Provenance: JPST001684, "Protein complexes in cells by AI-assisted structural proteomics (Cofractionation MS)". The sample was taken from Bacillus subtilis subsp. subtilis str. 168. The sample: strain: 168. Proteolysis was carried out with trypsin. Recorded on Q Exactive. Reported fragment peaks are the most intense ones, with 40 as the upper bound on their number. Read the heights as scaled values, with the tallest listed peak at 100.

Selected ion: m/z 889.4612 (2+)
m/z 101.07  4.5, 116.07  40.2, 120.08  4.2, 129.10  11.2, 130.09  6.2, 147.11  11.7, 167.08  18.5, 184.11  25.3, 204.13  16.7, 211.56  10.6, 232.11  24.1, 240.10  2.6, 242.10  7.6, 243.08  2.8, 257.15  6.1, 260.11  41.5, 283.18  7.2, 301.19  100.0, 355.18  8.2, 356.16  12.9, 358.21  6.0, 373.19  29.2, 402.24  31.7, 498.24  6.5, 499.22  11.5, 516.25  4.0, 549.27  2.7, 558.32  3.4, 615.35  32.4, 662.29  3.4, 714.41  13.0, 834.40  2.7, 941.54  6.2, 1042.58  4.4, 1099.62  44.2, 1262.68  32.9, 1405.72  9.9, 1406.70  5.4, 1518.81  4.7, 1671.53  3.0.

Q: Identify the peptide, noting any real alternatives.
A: QMLE[Methyl]YGTNIVGGVTPGK (prob. 0.90)

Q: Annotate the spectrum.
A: 101.07 -> a1 | 129.10 -> y1-H2O | 130.09 -> y1-NH3 | 147.11 -> y1 | 204.13 -> y2 | 232.11 -> a2 | 242.10 -> b2-H2O | 243.08 -> b2-NH3 | 257.15 -> int. LE[Methyl] | 260.11 -> b2 | 283.18 -> y3-H2O | 301.19 -> y3 | 355.18 -> b3-H2O | 356.16 -> b3-NH3 | 373.19 -> b3 | 402.24 -> y4 | 498.24 -> b4-H2O | 499.22 -> b4-NH3 | 516.25 -> b4 | 558.32 -> y6 | 615.35 -> y7 | 662.29 -> b5-NH3 | 714.41 -> y8 | 941.54 -> y10 | 1042.58 -> y11 | 1099.62 -> y12 | 1262.68 -> y13 | 1518.81 -> y15

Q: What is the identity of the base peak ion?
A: The signal at m/z 301.19 is annotated y3: the last 3 residues (PGK), charge 1+.

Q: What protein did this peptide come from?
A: Succinate--CoA ligase [ADP-forming] subunit alpha (sucD, P80865), residues 27 to 43.

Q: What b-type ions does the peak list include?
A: b2, b3 and b4.